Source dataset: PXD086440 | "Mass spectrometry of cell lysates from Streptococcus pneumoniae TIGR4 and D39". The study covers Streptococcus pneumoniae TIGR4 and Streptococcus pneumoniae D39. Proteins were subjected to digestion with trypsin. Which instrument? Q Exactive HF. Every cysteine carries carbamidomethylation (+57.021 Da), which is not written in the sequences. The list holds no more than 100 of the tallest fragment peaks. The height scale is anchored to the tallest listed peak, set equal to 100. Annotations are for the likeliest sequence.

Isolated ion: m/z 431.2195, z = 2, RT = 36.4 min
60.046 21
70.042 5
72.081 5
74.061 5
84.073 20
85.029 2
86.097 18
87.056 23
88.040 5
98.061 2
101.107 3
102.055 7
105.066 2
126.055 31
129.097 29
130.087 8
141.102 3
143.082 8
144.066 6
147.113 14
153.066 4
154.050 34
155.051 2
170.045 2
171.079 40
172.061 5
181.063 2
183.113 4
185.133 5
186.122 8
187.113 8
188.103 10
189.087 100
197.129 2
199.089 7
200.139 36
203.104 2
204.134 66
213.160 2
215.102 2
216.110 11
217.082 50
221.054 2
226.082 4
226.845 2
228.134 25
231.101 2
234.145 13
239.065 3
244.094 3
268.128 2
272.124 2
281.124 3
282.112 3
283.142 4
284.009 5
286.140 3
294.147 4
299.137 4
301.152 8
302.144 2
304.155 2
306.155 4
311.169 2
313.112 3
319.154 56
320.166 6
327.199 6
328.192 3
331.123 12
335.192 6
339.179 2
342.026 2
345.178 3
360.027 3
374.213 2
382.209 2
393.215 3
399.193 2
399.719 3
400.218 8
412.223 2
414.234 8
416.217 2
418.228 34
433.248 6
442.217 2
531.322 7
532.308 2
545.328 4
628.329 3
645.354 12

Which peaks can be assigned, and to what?
| m/z | ion |
|---|---|
| 147.113 | y1 +K |
| 204.134 | y2 +G |
| 418.228 | y4 +VD |
| 645.354 | y6 +NI |
| 217.082 | b2 +SE |
| 331.123 | b3 +N |
| 130.087 | y1-17 |
| 186.122 | y2-18 |
| 301.152 | y3-18 |
| 400.218 | y4-18 |
| 628.329 | y6-17 |
| 313.112 | b3-18 |
| 189.087 | a2 |
| 272.124 | int VDG |
| 60.046 | Imm-S |
| 72.081 | Imm-V |
| 86.097 | Imm-L/I |
| 87.056 | Imm-N |
| 88.040 | Imm-D |
| 101.107 | Imm-K |
| 102.055 | Imm-E |

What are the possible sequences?
SENIVDGK (0.99)

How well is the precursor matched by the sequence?
The error is +0.6 ppm, given a calculated m/z of 431.2193.

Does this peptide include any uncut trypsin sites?
Count: 0.

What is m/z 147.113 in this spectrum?
Peak m/z 147.113 -> y1: the last residue (K), charge 1+.